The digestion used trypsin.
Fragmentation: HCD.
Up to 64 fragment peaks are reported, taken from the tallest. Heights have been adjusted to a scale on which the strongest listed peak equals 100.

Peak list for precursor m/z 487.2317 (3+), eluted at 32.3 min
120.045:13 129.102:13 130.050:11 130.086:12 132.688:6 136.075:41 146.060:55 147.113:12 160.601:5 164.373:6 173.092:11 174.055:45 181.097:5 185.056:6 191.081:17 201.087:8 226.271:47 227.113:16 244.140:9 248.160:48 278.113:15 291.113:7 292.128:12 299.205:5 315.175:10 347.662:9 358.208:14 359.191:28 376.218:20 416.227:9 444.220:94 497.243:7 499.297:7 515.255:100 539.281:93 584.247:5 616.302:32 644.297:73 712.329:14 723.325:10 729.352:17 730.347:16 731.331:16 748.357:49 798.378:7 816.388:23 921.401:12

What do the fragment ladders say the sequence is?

For the precursor at m/z 487.2317 in charge state 3+, the neutral mass is 1458.673 Da.

From the C-terminus, the y series, with water plus one proton (19.018) as its origin:
y1 147.113: +128.095 = K
y2 248.160: +101.047 = T
y3 376.218: +128.058 = Q
y4 539.281: +163.063 = Y
y5 729.352: +190.071 = W(+3.99)
y6 816.388: +87.036 = S
Going from the last y ion to the whole peptide (MH+): 643.29 = unidentified residues

b ladder, starting at 1.007 for a proton, read from the N-terminus:
b2 244.140: +243.133 = a gap that may be D + K, or R + S (this step gives no order)
b3 315.175: +71.035 = A
b4 444.220: +129.045 = E
b5 515.255: +71.035 = A
b6 644.297: +129.042 = E
b7 731.331: +87.034 = S
b8 921.401: +190.070 = W(+3.99)

Partial sequence: [243.133 Da]AEAESW[Trp->Kynurenin]YQTK.

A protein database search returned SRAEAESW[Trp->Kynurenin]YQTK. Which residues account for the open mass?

SR weighs 243.133, for the gap of 243.133.
Peptide mass: 1458.674 Da (calculated).

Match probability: 0.90
Annotation:
- 147.113: y1
- 248.160: y2
- 376.218: y3
- 539.281: y4
- 729.352: y5
- 816.388: y6
- 244.140: b2
- 315.175: b3
- 444.220: b4
- 515.255: b5
- 644.297: b6
- 731.331: b7
- 921.401: b8
- 129.102: y1-H2O
- 130.086: y1-NH3
- 358.208: y3-H2O
- 359.191: y3-NH3
- 712.329: y5-NH3
- 798.378: y6-H2O
- 227.113: b2-NH3
- 497.243: b5-H2O
- 416.227: a4
- 616.302: a6
- 730.347: precursor++
- 173.092: int. AE-CO
- 201.087: int. AE
- 278.113: int. SW[Trp->Kynurenin]
- 292.128: int. YQ
- 136.075: imm. Y